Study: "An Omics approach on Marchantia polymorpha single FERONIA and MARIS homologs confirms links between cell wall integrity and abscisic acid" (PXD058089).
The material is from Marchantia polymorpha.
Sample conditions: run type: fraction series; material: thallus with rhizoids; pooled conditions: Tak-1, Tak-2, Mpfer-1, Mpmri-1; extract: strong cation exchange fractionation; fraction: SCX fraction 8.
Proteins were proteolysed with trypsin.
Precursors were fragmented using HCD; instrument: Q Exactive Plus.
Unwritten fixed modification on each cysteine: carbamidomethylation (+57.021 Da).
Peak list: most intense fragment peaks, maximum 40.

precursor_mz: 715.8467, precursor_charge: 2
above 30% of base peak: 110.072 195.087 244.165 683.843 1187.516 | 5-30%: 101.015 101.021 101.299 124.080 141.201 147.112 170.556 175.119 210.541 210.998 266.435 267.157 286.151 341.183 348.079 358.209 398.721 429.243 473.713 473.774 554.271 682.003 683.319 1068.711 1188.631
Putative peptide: HGGAM[Oxidation]AQYAVANPK, 90%
Mods: oxidation on M5; Calculated monoisotopic mass: 1429.6772 Da; Backbone bonds with an ion: 5 of 13; Measured neutral mass: 1429.679 Da; Order not fixed by the main ion series: H1-G2, G3-V10
Interpreted peaks: y1 147.112; y2 244.165; y3 358.209; y4 429.243; b2 195.087; b12 1187.516; y3-17 341.183; precursor-64^2 683.843; immonium H 110.072